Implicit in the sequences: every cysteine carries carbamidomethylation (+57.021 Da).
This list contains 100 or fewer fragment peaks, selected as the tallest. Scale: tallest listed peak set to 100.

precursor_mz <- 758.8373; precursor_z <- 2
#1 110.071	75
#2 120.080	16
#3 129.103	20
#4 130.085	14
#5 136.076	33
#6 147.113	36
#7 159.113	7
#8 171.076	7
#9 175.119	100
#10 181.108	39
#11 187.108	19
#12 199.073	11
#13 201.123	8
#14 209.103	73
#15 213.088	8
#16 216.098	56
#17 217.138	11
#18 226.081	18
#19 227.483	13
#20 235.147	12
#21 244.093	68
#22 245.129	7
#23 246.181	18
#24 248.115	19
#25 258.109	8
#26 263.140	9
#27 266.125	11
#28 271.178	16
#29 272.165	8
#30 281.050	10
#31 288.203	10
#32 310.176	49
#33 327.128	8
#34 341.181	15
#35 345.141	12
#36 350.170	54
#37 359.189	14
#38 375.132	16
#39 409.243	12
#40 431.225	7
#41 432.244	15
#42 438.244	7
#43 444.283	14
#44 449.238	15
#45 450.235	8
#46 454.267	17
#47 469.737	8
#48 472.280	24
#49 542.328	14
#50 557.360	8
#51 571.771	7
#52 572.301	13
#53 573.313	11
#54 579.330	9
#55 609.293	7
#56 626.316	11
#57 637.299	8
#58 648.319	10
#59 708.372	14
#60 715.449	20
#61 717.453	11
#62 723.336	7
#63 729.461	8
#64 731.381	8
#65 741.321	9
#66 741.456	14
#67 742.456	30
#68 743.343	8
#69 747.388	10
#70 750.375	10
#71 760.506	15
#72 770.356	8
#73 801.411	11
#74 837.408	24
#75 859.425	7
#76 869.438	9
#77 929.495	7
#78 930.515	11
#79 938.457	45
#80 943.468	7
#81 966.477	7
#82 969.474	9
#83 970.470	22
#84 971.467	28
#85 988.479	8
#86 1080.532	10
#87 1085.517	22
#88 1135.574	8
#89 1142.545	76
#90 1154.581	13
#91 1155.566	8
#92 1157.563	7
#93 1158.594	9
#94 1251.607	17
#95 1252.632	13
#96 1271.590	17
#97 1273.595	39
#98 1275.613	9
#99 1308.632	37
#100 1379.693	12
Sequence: NEMGFTEEEFKR (prob. 0.99)
Mods: none
Monoisotopic mass: 1515.6664 Da
Mass error: -4.2 ppm
Matched intensity: 29%
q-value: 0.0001
Organism: Bos taurus
Measured neutral mass: 1515.660 Da
Marked peaks:
175.119 y1
1142.545 y9
244.093 b2
216.098 a2
938.457 y7
1273.595 y10
837.408 y6
1085.517 y8
226.081 b2-H2O
375.132 b3
120.080 imm(F)
708.372 y5
579.330 y4
637.299 y10^2+
469.737 y7^2+
571.771 y9^2+

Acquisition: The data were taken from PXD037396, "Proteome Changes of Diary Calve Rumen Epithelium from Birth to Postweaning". In terms of species, the sample is from Bos taurus. The sample: strain: Holstein; material: rumen epithelium. Proteins were subjected to digestion with trypsin. MS/MS on Q Exactive HF, fragmentation by HCD.